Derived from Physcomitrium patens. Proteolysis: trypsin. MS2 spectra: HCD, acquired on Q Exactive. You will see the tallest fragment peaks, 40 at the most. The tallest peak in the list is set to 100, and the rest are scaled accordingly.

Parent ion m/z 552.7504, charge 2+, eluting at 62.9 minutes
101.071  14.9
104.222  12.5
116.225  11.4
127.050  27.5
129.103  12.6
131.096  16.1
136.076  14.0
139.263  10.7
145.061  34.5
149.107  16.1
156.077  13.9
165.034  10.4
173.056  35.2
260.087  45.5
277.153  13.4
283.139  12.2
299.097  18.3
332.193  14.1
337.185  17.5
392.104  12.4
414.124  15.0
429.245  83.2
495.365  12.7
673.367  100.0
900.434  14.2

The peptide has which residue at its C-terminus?
Residue: lysine (K).

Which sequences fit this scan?
GDSGDPFPGQK
Posterior probability: 0.99

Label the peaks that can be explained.
101.071 imm(Q)
129.103 y1-H2O
145.061 a2
173.056 b2
260.087 b3
283.139 int(PGQ)
299.097 b4-H2O
332.193 y3
337.185 y6++
414.124 b5-H2O
429.245 y4
673.367 y6

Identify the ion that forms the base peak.
m/z: 673.367 | Ion: y6 | Description: the last 6 residues (PFPGQK), charge 1+

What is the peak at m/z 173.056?
m/z 173.056 is labelled b2, which refers to the first 2 residues (GD), charge 1+.

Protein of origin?
Peptidase M6-like domain-containing protein (LOC112292752, A9TDY7), residues 402 to 412.

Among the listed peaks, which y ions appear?
y3, y4 and y6.